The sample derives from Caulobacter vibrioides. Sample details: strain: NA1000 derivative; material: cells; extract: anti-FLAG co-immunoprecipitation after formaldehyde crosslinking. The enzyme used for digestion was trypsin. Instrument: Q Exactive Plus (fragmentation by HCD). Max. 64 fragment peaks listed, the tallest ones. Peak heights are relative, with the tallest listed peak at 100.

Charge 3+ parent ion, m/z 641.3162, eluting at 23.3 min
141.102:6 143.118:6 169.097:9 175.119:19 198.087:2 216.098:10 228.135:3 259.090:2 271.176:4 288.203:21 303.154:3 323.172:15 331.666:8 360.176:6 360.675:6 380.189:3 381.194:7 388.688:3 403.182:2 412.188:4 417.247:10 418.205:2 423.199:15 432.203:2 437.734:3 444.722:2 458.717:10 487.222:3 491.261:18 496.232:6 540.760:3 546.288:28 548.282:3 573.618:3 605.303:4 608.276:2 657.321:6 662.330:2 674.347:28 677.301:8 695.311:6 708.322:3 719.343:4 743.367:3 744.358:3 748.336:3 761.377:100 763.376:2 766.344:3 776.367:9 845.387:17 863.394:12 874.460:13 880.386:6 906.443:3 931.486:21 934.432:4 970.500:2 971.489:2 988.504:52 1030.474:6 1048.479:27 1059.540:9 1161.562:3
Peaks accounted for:
  141.102 a2
  169.097 b2
  175.119 y1
  198.087 SQ-H2O internal
  216.098 SQ internal
  228.135 GGL internal
  271.176 y2-NH3
  288.203 y2
  323.172 PPQ internal
  381.194 y6^2+
  417.247 y3
  437.734 y7^2+
  491.261 b5
  546.288 y4
  548.282 b6
  605.303 b7
  657.321 y5-NH3
  662.330 b8
  674.347 y5
  719.343 b9
  743.367 y6-H2O
  744.358 y6-NH3
  761.377 y6
  776.367 b10
  845.387 b11-H2O
  863.394 b11
  874.460 y7
  906.443 a12
  931.486 y8
  934.432 b12
  970.500 y9-H2O
  988.504 y9
  1030.474 b14-H2O
  1048.479 b14
  1059.540 y10
  1161.562 b15
Top candidate: PAPPQGGGGGSAGGLSQEELR, probability 0.99
PTMs: none
Elemental formula: C79H128N26O30
Monoisotopic mass: 1920.9290 Da
Precursor error: -1.1 ppm
Matched intensity: 80%
Cleavages seen: 17 of 20
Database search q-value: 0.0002
Species: Caulobacter vibrioides